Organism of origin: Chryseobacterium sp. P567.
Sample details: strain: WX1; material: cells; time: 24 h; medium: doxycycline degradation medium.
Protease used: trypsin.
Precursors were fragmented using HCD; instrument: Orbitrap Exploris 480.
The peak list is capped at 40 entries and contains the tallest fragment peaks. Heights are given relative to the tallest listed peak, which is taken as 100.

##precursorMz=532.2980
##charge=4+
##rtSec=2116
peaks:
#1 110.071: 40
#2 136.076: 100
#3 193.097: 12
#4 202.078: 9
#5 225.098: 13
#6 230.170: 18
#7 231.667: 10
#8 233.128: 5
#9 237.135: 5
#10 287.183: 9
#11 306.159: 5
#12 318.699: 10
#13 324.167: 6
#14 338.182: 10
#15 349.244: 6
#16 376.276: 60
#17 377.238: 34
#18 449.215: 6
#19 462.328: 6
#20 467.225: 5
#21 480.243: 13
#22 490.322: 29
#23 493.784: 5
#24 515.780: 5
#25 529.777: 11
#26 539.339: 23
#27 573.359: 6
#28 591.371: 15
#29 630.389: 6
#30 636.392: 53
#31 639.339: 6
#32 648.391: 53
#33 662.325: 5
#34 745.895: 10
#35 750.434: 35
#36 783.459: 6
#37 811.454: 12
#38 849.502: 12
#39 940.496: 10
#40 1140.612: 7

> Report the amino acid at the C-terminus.
That is lysine (K).

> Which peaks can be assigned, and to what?
376.276 y(1) +K[+229.1629] | 539.339 y(2) +Y | 636.392 y(3) +P | 318.699 y(3) 2+ | 750.434 y(4) +N | 849.502 y(5) +V | 493.784 y(6) 2+ +H | 377.238 b(1) +[+229.1629]-F | 490.322 b(2) +I | 591.371 b(3) +T | 648.391 b(4) +G | 811.454 b(5) +Y | 940.496 b(6) +E | 1140.612 b(8) +LS | 639.339 b(9) 2+ +H | 745.895 b(11) 2+ +VN | 573.359 b(3)-H2O | 349.244 a(1) | 462.328 a(2) | 783.459 a(5) | 225.098 int(SH) | 237.135 int(HV) | 306.159 int(SHV-H2O) | 324.167 int(SHV) | 338.182 int(LSH) | 467.225 int(ELSH) | 110.071 H immonium | 136.076 Y immonium | 230.170 whole tag

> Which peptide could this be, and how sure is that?
1. [+229.1629]-FITGYELSHVNPYK[+229.1629], near certain